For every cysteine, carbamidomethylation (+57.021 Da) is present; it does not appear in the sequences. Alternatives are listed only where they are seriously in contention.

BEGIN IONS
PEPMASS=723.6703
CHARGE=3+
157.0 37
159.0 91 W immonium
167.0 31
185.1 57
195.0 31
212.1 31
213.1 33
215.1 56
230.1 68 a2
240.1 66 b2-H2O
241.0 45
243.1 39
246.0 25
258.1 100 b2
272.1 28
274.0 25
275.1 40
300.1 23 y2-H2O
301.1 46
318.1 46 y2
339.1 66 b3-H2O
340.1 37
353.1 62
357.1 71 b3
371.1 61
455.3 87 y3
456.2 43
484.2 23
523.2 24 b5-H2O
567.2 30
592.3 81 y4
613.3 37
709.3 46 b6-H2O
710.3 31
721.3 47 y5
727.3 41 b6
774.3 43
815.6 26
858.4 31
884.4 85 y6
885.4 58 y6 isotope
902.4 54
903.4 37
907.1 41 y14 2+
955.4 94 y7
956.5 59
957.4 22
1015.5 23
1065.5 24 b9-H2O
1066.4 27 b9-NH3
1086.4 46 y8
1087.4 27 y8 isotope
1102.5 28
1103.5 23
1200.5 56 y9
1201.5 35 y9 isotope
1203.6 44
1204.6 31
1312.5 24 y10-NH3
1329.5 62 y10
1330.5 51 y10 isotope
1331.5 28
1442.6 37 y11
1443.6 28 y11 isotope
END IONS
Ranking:
1. QEVPSWLENMAYEHHYK(+8), probability 99%
Modified residues: a heavy SILAC label on K17
Theoretical neutral mass: 2167.9877 Da
Explained intensity: 54%
Backbone bonds with an ion: 12 of 16
Observed mass: 2167.989 Da
Order taken from the database: Q1-E2, P4-W6, Y16-K17

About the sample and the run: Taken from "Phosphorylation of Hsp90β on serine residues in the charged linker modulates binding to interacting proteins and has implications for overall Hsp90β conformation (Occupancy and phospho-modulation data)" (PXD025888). The sample was obtained from Homo sapiens. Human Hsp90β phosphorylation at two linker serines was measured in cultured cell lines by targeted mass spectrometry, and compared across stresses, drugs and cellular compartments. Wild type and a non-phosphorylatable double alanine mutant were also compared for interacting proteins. Instrument of acquisition: Orbitrap Fusion. MS2 resolution: low (0.5 m/z tolerance).